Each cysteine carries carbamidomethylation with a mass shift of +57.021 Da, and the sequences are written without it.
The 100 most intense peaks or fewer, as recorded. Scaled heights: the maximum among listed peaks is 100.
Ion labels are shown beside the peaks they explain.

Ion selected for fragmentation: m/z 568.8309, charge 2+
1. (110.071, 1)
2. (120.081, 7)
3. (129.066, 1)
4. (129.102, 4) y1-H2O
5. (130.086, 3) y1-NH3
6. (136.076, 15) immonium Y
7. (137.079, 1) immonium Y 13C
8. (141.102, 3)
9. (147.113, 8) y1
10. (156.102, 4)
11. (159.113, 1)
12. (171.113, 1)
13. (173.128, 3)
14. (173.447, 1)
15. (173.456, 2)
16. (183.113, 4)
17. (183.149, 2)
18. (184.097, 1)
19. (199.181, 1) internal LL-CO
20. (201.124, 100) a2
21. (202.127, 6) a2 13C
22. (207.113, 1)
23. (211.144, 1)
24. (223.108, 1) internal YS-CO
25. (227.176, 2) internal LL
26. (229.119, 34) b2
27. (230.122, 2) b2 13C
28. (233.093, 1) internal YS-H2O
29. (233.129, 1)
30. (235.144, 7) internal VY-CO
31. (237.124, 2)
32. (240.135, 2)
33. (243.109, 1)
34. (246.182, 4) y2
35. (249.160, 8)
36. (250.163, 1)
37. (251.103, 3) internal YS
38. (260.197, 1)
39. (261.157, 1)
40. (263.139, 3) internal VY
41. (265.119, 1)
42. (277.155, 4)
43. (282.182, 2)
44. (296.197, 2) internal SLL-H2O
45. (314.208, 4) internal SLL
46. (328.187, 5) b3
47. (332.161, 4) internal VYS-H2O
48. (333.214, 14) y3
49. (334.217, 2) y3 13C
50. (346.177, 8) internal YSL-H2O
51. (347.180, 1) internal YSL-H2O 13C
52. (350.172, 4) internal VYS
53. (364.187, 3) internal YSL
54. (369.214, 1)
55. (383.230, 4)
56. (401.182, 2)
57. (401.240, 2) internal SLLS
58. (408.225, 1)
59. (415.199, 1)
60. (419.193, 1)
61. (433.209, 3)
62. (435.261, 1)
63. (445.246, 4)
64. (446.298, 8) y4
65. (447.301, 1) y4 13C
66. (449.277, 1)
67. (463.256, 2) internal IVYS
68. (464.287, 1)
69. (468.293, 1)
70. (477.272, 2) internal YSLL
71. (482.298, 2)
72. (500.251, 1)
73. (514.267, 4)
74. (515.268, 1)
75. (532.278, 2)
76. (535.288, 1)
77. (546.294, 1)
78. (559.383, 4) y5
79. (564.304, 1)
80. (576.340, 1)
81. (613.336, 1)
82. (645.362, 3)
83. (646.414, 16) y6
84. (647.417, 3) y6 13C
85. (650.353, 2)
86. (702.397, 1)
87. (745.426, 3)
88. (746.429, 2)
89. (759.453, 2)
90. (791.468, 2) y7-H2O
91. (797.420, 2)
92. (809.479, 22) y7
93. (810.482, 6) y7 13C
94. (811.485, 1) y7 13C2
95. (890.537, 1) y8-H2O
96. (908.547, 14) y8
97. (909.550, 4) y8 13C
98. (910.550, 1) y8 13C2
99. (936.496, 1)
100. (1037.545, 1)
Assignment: DIVYSLLSVK
How sure: 0.99
Chemical formula: C53H89N11O16; Theoretical neutral mass: 1135.6489 Da; Share of listed intensity explained: 74%; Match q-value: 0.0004; Protein: UDP-N-acetylmuramoyl-tripeptide--D-alanyl-D-alanine ligase (murF, D5RBB5); Order not shown by the fragments: D1-I2
Looks chimeric with: IGSIADITSFSFHAIK, 3+, precursor 569.64. Ions: b2 at 171.113, y2 at 260.197, y4 at 468.293, y6 at 702.397, y8 at 936.496, y9 at 1037.545

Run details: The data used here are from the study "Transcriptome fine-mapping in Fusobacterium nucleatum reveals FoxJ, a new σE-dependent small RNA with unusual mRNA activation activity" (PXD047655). The sample analysed here came from Fusobacterium nucleatum subsp. nucleatum ATCC 23726. Peptides were produced with trypsin as the protease. Run on Orbitrap Fusion, fragmented with HCD.